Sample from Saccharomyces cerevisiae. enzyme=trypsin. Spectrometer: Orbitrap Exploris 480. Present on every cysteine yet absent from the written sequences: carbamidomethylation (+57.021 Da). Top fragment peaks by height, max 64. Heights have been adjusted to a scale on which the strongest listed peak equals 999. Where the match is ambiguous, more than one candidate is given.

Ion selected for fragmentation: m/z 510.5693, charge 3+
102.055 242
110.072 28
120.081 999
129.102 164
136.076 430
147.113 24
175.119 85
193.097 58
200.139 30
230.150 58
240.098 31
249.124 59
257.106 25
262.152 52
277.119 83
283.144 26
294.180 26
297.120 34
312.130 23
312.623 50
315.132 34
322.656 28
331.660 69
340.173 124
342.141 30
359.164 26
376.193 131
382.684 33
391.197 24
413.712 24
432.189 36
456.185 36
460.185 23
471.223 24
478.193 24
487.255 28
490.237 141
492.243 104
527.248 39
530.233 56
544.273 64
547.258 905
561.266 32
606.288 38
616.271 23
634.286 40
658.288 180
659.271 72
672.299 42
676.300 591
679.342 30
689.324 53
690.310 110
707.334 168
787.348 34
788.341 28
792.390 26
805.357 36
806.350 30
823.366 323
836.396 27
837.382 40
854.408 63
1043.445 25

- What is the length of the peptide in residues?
  13 residues in total.

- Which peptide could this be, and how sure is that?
  TKEQGYFEGNNSR 95%

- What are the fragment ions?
  102.055 E immonium | 120.081 F immonium | 136.076 Y immonium | 175.119 y_1+ | 230.150 b_2+ | 249.124 int(FE-CO) | 262.152 y_2+ | 277.119 int(FE) | 297.120 int(EQG-H2O) | 315.132 int(EQG) | 359.164 y_3-NH3+ | 376.193 y_3+ | 478.193 int(EQGY) | 487.255 b_4+ | 490.237 y_4+ | 527.248 b_5-NH3+ | 530.233 y_5-NH3+ | 544.273 b_5+ | 547.258 y_5+ | 658.288 y_6-H2O+ | 659.271 y_6-NH3+ | 676.300 y_6+ | 679.342 a_6+ | 689.324 b_6-H2O+ | 690.310 b_6-NH3+ | 707.334 b_6+ | 805.357 y_7-H2O+ | 806.350 y_7-NH3+ | 823.366 y_7+ | 836.396 b_7-H2O+ | 837.382 b_7-NH3+ | 854.408 b_7+ | 1043.445 y_9+

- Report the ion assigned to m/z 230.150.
  Ion: b_2+. m/z: 230.150. Corresponds to the first 2 residues (TK), charge 1+.

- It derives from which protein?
  Mitochondrial inner membrane m-AAA protease component YTA12 (YTA12, P40341), residues 140 to 152.